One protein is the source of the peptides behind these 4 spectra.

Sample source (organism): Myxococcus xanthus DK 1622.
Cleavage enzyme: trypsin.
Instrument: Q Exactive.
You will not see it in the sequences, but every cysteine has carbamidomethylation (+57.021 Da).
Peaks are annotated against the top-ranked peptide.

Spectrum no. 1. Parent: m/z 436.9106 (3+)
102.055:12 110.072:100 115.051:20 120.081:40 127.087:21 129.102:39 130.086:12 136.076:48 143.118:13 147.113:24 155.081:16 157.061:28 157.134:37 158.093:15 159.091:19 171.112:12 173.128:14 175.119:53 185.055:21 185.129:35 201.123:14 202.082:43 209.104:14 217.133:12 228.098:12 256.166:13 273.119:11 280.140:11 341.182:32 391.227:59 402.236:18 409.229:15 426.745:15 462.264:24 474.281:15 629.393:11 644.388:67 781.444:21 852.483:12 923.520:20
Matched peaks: 110.072 is imm H | 644.388 is y5 | 391.227 is y6++ | 175.119 is y1 | 202.082 is b2 | 157.134 is internal AI-CO | 185.129 is internal AI | 462.264 is y8++ | 185.055 is b2-NH3 | 781.444 is y6 | 923.520 is y8 | 159.091 is imm W | 474.281 is y3 | 426.745 is y7++ | 158.093 is y1-NH3 | 209.104 is internal AH | 143.118 is internal GL-CO | 256.166 is internal AIA | 171.112 is internal GL | 852.483 is y7 | 280.140 is internal AAH | 273.119 is b3
Sequence: SNAIAAHGLWLR (confidence 99%)

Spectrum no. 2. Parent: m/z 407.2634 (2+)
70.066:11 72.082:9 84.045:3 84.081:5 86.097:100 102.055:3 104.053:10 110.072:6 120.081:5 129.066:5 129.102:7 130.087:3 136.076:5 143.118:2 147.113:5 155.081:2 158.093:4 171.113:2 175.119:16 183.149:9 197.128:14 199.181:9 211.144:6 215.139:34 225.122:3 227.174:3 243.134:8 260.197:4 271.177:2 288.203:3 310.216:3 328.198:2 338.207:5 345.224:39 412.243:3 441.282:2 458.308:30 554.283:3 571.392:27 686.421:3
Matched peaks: 86.097 is imm L/I | 345.224 is y3 | 215.139 is a2 | 458.308 is y4 | 571.392 is y5 | 175.119 is y1 | 199.181 is internal IL-CO | 243.134 is b2 | 338.207 is b3-H2O | 158.093 is y1-NH3 | 84.045 is imm E-H2O | 102.055 is a1 | 225.122 is b2-H2O | 227.174 is internal IL | 288.203 is y2 | 328.198 is y3-NH3 | 271.177 is y2-NH3 | 171.113 is internal LG | 441.282 is y4-NH3 | 143.118 is internal LG-CO
Sequence: EILLGLR (confidence 99%)

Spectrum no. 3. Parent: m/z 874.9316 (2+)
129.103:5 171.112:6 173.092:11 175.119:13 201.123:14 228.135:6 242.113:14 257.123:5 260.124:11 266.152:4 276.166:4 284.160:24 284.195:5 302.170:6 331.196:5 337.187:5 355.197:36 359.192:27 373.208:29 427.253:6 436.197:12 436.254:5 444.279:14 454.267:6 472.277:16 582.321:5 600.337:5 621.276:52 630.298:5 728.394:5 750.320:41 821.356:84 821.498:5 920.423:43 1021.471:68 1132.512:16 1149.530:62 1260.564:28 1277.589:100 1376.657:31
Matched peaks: 1277.589 is y11 | 821.356 is y7 | 1021.471 is y9 | 1149.530 is y10 | 621.276 is y5 | 920.423 is y8 | 750.320 is y6 | 355.197 is b4-H2O | 1376.657 is y12 | 373.208 is b4 | 1260.564 is y11-NH3 | 359.192 is internal STAV | 284.160 is b3-H2O | 472.277 is b5 | 1132.512 is y10-NH3 | 242.113 is internal STA-H2O | 444.279 is a5 | 201.123 is b2 | 175.119 is y1 | 436.197 is y3 | 260.124 is internal STA | 173.092 is internal TA | 171.112 is internal AV | 228.135 is internal VQ | 302.170 is b3 | 454.267 is b5-H2O | 630.298 is y11-H2O++ | 257.123 is internal QQ | 728.394 is b7 | 600.337 is b6 | 582.321 is b6-H2O | 276.166 is y2
Sequence: LSTAVQQTVAEGQCTR (confidence 99%)

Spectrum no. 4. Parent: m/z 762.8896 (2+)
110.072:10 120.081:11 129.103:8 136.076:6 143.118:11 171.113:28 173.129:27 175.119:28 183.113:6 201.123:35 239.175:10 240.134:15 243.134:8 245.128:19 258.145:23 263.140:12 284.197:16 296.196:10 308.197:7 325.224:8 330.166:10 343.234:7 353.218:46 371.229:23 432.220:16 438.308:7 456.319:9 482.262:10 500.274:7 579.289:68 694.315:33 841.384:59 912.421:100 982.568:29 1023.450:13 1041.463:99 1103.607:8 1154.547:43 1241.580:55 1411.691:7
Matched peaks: 912.421 is y8 | 1041.463 is y9 | 579.289 is y5 | 841.384 is y7 | 1241.580 is y11 | 353.218 is b4-H2O | 1154.547 is y10 | 201.123 is internal LS | 694.315 is y6 | 175.119 is y1 | 171.113 is b2 | 173.129 is internal LS-CO | 371.229 is b4 | 258.145 is internal GLS | 284.197 is b3 | 432.220 is y4 | 240.134 is internal GLS-H2O | 1023.450 is y9-H2O | 120.081 is imm F | 143.118 is a2 | 330.166 is internal SLE | 243.134 is internal LE | 343.234 is a4 | 1411.691 is y13 | 183.113 is internal LS-H2O
Sequence: LGLSLEAFDFGAER (confidence 99%)

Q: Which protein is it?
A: 3-isopropylmalate dehydrogenase (MXAN_1283, Q1DCT3).

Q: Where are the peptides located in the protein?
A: LGLSLEAFDFGAER (33-46), EILLGLR (87-93), SNAIAAHGLWLR (188-199), LSTAVQQTVAEGQCTR (313-328).

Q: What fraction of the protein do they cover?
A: 14% coverage, from 49 of 356 residues.